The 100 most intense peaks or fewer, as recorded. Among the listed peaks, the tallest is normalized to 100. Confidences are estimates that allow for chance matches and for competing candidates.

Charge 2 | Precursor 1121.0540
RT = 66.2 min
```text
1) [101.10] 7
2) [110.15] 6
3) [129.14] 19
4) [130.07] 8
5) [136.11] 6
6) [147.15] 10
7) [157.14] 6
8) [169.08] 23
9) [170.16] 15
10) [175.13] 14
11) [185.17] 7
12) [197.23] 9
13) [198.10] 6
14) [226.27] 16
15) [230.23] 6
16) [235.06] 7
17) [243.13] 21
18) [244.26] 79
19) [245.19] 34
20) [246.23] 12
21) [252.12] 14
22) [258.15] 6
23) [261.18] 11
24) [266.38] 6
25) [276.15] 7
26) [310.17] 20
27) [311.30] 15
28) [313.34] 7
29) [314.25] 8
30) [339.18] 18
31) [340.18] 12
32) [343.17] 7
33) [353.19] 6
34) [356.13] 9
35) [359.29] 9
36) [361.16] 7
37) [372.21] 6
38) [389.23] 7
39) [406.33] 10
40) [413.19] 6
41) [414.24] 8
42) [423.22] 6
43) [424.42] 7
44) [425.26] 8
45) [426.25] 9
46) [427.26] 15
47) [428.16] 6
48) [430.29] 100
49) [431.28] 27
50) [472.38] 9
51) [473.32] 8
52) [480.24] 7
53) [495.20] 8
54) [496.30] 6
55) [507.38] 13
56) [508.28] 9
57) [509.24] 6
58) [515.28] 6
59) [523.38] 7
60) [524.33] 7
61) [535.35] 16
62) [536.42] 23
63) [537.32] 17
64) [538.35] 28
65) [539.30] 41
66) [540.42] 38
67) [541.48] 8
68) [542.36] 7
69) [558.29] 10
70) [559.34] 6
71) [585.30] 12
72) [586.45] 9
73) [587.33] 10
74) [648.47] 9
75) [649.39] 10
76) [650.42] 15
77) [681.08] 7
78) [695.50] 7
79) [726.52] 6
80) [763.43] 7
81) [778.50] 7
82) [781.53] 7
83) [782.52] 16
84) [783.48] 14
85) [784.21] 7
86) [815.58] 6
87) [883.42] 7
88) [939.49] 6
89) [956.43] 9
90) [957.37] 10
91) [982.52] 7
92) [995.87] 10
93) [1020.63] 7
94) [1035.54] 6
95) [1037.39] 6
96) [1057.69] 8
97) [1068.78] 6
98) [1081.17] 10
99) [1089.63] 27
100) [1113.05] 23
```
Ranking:
- ALQNLWETWQEM[Oxidation]HKPGTR (confidence 0.90)
PTMs: oxidation on M12
Molecular formula: C99H149N29O29S
Calculated monoisotopic mass: 2240.0797 Da
Share of listed intensity explained: 20%
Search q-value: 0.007
Measured neutral mass: 2240.093 Da
Stretches of unproven order: A1-L2, L5-W6, E7-T8, W9-M12, P15-G16
Assignments: 110.15 is imm. H; 175.13 is y1; 185.17 is b2; 258.15 is y2-18; 276.15 is y2; 313.34 is b3; 413.19 is y4-17; 427.26 is b4; 428.16 is b4 13C; 430.29 is y4; 431.28 is y4 13C; 523.38 is b5-17; 558.29 is y5; 695.50 is y6; 726.52 is b6; 939.49 is b8-17; 956.43 is b8

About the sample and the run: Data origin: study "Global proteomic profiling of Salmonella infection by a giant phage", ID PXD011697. Organism(s): Salmonella phage SPN3US. Recorded for this sample: material: cells; medium: M9CA medium with glucose. Protein cleavage by trypsin. Source instrument: Orbitrap Fusion Lumos. Fragment masses are of low resolution, good to about 0.5 m/z.